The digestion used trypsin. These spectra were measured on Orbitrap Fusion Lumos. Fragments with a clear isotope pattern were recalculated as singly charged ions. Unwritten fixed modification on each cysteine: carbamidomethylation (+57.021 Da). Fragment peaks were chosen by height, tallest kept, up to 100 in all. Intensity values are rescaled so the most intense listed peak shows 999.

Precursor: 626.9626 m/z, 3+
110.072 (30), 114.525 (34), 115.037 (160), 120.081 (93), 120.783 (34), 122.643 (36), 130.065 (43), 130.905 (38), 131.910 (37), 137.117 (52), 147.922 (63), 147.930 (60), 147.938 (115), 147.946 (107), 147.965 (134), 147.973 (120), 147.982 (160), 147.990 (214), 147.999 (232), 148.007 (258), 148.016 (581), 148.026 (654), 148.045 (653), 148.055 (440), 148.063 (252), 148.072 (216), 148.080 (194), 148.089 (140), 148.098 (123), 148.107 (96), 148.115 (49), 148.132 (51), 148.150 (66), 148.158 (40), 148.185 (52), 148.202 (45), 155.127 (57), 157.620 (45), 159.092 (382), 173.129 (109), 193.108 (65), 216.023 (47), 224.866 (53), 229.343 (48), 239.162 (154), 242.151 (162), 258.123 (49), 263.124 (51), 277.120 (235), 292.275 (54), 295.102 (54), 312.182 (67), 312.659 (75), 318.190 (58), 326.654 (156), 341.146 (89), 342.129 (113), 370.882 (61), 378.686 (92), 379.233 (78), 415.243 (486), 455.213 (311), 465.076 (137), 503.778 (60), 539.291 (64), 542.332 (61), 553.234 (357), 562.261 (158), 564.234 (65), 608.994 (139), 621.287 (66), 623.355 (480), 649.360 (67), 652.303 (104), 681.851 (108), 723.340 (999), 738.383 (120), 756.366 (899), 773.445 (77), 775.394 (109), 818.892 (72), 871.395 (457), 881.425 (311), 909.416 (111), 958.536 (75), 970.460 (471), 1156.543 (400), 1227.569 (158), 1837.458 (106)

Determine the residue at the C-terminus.
Lysine (K).

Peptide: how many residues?
15 residues in total.

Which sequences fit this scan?
- HMFHVAWVDPEDPYK[Label:13C(6)15N(2)], 99%

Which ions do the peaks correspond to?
[(110.072, "immonium H"), (120.081, "immonium F"), (137.117, "y1-H2O"), (155.127, "y1"), (159.092, "immonium W"), (258.123, "int AW"), (277.120, "b4++"), (318.190, "y2"), (326.654, "b5++"), (342.129, "int DPE"), (378.686, "y6++"), (415.243, "y3"), (455.213, "b7++"), (553.234, "b4"), (562.261, "b9++"), (621.287, "precursor-NH3+++"), (652.303, "b5"), (723.340, "b6"), (756.366, "y6"), (871.395, "y7"), (881.425, "a7"), (909.416, "b7"), (970.460, "y8"), (1156.543, "y9"), (1227.569, "y10")]